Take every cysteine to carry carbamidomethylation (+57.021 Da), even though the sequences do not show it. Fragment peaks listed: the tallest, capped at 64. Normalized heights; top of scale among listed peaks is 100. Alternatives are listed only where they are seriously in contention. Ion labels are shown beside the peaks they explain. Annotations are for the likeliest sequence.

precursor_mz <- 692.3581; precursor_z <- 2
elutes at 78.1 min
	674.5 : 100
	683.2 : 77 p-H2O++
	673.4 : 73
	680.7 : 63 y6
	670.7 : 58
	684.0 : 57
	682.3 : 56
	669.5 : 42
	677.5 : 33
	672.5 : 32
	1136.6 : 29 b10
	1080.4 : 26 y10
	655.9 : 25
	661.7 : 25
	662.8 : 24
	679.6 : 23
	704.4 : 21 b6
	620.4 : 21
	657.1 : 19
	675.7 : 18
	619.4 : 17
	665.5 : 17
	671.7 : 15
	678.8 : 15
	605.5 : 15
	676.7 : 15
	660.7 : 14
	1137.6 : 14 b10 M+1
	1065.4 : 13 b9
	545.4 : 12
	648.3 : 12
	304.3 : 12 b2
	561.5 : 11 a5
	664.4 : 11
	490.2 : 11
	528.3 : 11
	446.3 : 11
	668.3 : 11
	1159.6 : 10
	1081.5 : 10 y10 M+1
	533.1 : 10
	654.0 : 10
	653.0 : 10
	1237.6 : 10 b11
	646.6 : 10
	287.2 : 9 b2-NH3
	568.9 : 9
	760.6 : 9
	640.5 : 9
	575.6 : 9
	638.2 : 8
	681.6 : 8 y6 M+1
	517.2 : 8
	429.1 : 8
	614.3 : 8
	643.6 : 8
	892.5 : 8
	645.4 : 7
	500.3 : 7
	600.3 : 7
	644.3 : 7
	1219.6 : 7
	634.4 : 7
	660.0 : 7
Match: FRPGMDFTLATK (0.99)
Modified residues: none
Molecular formula: C63H98N16O17S
Theoretical neutral mass: 1382.7017 Da
Error: -0.0 ppm
Backbone bonds with an ion: 5 of 11
From protein: Prolyl 3,4-dihydroxylase TPA1 (TPA1, P40032)
Position in protein: 505-516
Neutral mass: 1382.702 Da
Order not shown by the fragments: F1-R2, P3-D6, F7-L9

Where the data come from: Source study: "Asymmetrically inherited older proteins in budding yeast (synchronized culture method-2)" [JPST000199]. This one is from Saccharomyces cerevisiae. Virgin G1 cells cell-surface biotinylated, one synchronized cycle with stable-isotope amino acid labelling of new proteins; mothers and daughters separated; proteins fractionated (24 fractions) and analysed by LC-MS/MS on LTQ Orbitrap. Sample conditions: run type: fraction series; material: mother cells; time: one synchronized cell cycle from virgin G1 cells; fraction: 20. Peptides were produced with trypsin as the protease. Data were collected on LTQ Orbitrap. Expect fragment mass errors of up to 0.5 m/z.